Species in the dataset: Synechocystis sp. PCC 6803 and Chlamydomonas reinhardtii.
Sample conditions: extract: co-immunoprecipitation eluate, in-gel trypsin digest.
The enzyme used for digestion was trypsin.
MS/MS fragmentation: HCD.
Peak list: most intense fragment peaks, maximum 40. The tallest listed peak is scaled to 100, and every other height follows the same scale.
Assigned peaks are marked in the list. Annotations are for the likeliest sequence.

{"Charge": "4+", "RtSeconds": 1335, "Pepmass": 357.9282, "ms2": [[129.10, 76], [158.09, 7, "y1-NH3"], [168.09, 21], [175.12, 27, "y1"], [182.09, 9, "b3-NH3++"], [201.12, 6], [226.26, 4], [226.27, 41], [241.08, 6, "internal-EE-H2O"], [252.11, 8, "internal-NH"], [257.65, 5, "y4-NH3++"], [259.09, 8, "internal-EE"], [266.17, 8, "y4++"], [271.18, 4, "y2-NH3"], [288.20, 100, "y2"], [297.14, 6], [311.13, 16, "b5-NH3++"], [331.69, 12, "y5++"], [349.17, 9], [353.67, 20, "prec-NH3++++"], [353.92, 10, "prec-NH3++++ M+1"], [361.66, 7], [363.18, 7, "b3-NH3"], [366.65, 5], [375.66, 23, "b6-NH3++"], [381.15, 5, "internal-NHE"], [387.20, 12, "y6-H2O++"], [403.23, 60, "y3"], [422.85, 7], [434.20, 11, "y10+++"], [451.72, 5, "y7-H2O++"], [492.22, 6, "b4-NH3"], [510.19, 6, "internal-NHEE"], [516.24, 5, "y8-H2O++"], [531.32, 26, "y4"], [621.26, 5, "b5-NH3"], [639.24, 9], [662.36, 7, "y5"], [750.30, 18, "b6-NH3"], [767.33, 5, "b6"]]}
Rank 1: KNHEEEMKDLR
Reliability: almost certain, 99%
Elemental formula: C58H97N19O21S
Monoisotopic mass: 1427.6827 Da
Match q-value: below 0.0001
Protein's organism: Homo sapiens